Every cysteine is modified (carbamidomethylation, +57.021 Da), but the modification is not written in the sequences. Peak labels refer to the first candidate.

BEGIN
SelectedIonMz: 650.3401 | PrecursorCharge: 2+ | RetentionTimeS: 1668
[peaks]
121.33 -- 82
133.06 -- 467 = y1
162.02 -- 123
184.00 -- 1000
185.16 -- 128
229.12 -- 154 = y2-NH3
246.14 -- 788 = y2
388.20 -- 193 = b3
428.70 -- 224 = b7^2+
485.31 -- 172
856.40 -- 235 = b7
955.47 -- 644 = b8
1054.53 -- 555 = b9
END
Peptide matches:
1. KMQPDQQVVIN, probability 99%
Mods: none | Intensity explained: 68% | Bonds covered: 5 of 10 | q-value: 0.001 | Taxon: Homo sapiens | Neutral mass: 1298.666 Da | Order taken from the database: K1-Q3, P4-Q7

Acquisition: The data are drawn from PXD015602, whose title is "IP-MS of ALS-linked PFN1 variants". The origin of the sample is Homo sapiens. Digested with trypsin. Instrument used: Q Exactive. Fragmentation used: HCD.